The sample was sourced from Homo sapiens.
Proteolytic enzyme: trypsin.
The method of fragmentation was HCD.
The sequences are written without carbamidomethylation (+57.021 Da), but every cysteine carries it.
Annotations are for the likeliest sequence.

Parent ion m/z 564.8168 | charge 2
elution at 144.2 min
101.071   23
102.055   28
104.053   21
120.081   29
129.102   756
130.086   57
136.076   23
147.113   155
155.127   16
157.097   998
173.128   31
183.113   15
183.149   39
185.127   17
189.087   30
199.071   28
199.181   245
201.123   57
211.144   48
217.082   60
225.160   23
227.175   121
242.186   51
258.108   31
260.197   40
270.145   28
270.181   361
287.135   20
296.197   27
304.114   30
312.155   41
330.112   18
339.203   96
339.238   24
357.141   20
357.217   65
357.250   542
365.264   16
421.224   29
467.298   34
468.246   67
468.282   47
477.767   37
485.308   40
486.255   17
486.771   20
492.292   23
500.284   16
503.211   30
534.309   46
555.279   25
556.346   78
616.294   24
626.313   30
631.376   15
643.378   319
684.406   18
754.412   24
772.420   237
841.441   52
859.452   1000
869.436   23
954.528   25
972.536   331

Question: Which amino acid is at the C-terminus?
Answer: Lysine, symbol K.

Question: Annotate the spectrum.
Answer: 147.113 y1 +K, 260.197 y2 +L, 357.250 y3 +P, 485.308 y4 +Q, 556.346 y5 +A, 643.378 y6 +S, 772.420 y7 +E, 859.452 y8 +S, 972.536 y9 +L, 486.771 y9²⁺, 157.097 b1 +[Carbamyl]-L, 270.181 b2 +L, 357.217 b3 +S, 486.255 b4 +E, 869.436 b8, 130.086 y1-NH3, 339.238 y3-H2O, 467.298 y4-H2O, 468.282 y4-NH3, 754.412 y7-H2O, 841.441 y8-H2O, 421.224 y8-H2O²⁺, 954.528 y9-H2O, 477.767 y9-H2O²⁺, 339.203 b3-H2O, 468.246 b4-H2O, 555.279 b5-H2O, 626.313 b6-H2O, 129.102 a1, 242.186 a2, 173.128 int(LS-CO), 183.113 int(LS-H2O), 183.149 int(PL-CO), 189.087 int(SE-CO), 199.071 int(SE-H2O), 201.123 int(LS), 211.144 int(PL), 217.082 int(SE), 287.135 int(SAQ), 304.114 int(SES), 101.071 immonium Q, 102.055 immonium E

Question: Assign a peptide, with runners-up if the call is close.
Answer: [Carbamyl]-LLSESAQPLK
Est. probability: 99%
Alternative assignments: none

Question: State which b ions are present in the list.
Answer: b1, b2, b3, b4 and b8.